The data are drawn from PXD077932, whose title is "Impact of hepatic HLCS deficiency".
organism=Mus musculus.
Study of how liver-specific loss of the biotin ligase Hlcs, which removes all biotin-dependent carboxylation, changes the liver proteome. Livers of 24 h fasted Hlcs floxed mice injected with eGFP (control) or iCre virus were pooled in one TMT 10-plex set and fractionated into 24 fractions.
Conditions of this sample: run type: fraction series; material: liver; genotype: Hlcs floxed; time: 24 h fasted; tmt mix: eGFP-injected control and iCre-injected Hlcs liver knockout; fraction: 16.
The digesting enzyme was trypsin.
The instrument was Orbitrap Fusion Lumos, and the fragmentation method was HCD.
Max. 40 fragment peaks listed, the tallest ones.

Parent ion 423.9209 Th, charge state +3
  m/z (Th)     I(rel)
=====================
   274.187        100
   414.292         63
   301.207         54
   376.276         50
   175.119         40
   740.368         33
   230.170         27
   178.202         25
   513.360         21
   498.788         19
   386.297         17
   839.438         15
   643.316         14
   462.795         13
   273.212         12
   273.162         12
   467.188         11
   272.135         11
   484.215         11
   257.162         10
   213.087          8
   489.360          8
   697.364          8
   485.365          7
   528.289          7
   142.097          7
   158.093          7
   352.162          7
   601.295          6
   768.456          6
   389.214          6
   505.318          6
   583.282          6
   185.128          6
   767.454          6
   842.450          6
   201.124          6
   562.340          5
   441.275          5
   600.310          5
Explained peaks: y1-NH3+ (158.093), y1+ (175.119), internal PD (213.087), whole tag (230.170), y2-NH3+ (257.162), internal DR (272.135), y4++ (273.162), a1+ (273.212), y2+ (274.187), b1+ (301.207), a2+ (386.297), y3+ (389.214), b2+ (414.292), b6++ (441.275), internal PDRD (484.215), a3+ (485.365), b7++ (498.788), b3+ (513.360), y4-NH3+ (528.289), internal PDRDV (583.282), y5-NH3+ (643.316), y6-NH3+ (740.368), y7-NH3+ (839.438)
ID: [TMT6plex]-ALVPDRDVR
Probability: 99%
Mods: a TMT 6/10/11-plex tag on the N-terminus; Chemical formula: C52[13C]4H97N16[15N]O16; Theoretical neutral mass: 1268.7404 Da; Explained intensity: 74%; Protein match: Huntingtin (Htt, P42859); Stretches of unproven order: P4-D5